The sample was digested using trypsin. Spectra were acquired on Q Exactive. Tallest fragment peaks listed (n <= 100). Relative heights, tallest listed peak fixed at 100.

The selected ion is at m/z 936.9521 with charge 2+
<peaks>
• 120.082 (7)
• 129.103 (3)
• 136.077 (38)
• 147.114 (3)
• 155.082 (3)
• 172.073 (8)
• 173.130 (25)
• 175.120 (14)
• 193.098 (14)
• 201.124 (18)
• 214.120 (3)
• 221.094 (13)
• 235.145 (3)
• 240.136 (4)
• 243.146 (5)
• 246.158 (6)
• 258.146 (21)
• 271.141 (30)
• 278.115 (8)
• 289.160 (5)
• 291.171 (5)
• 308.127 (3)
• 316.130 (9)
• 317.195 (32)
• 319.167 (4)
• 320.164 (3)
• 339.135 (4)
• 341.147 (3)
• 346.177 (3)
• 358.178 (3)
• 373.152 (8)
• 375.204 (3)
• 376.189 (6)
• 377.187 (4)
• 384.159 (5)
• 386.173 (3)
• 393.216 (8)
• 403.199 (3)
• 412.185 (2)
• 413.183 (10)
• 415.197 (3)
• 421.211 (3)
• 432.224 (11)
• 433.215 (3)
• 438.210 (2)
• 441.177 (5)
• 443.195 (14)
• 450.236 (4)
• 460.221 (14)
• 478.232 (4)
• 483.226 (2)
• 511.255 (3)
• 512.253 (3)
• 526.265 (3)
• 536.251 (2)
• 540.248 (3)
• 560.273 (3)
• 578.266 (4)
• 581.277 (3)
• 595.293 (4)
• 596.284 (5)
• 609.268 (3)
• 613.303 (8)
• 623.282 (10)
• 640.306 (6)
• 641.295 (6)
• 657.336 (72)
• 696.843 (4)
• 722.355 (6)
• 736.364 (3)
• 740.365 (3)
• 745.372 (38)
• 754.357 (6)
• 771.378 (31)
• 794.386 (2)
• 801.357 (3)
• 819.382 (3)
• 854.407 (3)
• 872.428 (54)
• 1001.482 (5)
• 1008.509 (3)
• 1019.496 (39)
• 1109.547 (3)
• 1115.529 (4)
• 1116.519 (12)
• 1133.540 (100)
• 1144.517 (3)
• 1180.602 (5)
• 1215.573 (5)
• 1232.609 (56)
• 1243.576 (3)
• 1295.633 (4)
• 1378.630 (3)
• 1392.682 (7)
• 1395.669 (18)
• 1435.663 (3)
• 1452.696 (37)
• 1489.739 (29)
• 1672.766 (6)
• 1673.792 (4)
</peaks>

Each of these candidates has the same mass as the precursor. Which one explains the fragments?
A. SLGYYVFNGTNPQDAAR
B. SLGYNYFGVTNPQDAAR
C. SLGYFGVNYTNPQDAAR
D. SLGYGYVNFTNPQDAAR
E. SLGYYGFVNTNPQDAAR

D. The number of matched b and y ions is 14 for A, 14 for B, 14 for C, 21 for D and 16 for E.

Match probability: 0.99
Matched peaks: 175.120 y1+, 246.158 y2+, 317.195 y3+, 432.224 y4+, 657.336 y6+, 771.378 y7+, 872.428 y8+, 1019.496 y9+, 1133.540 y10+, 1232.609 y11+, 1395.669 y12+, 1452.696 y13+, 1672.766 y15+, 201.124 b2+, 258.146 b3+, 421.211 b4+, 478.232 b5+, 641.295 b6+, 740.365 b7+, 854.407 b8+, 1001.482 b9+, 415.197 y4-NH3+, 640.306 y6-NH3+, 754.357 y7-NH3+, 1115.529 y10-H2O+, 1116.519 y10-NH3+, 1215.573 y11-NH3+, 1435.663 y13-NH3+, 240.136 b3-H2O+, 403.199 b4-H2O+, 460.221 b5-H2O+, 623.282 b6-H2O+, 722.355 b7-H2O+, 173.130 a2+, 393.216 a4+, 450.236 a5+, 613.303 a6+, 193.098 int(GY-CO), 214.120 int(VN), 221.094 int(GY), 278.115 int(GYG), 320.164 int(GYV), 341.147 int(PQD), 377.187 int(YVN), 384.159 int(YGY), 412.185 int(PQDA), 441.177 int(GYGY), 483.226 int(YGYV), 120.082 imm F, 136.077 imm Y